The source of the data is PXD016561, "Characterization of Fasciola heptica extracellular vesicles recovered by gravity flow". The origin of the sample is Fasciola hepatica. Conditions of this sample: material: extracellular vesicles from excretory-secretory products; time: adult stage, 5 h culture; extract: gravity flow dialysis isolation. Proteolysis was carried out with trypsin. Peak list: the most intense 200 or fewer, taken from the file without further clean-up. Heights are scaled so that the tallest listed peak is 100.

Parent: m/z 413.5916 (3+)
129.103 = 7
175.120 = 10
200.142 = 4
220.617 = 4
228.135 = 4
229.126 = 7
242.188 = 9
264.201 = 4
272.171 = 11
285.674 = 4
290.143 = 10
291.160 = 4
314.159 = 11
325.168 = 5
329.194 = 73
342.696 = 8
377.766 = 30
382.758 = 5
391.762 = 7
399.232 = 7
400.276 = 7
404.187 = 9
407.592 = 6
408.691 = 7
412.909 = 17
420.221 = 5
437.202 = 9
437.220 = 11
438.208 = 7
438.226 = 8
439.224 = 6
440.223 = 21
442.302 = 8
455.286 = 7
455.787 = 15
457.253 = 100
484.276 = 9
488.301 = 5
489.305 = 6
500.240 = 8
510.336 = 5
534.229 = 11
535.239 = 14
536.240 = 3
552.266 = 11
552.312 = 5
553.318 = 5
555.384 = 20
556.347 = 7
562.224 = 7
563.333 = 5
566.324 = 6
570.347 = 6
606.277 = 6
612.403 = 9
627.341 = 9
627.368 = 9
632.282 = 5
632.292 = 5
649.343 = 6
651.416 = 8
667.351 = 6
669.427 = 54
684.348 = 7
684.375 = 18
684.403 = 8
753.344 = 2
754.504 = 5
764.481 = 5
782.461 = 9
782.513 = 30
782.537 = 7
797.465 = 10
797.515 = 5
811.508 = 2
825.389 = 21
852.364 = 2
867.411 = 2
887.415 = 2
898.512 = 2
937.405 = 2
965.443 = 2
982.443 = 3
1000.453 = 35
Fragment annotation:
175.120 → y1
272.171 → y2
329.194 → y3
457.253 → y4
229.126 → y4++
570.347 → y5
285.674 → y5++
627.368 → y6
684.375 → y7
342.696 → y7++
797.465 → y8
399.232 → y8++
898.512 → y9
563.333 → y11++
242.188 → b2
442.302 → b4
555.384 → b5
612.403 → b6
669.427 → b7
782.513 → b8
391.762 → b8++
455.787 → b9++
440.223 → y4-NH3
220.617 → y4-NH3++
553.318 → y5-NH3
667.351 → y7-NH3
651.416 → b7-H2O
382.758 → b8-H2O++
407.592 → parent-H2O+++
228.135 → internal IGG
Peptide: IKVTIGGLQGPR
Match confidence: 99%
Calculated monoisotopic mass: 1237.7507 Da | Precursor mass error: +1.9 ppm | Bond coverage: 11 of 11 | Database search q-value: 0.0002 | Protein match: Ribosomal-protein-alanine acetyltransferase (D915_007348, A0A2H1C3S5) | Observed mass: 1237.753 Da | Stretches of unproven order: none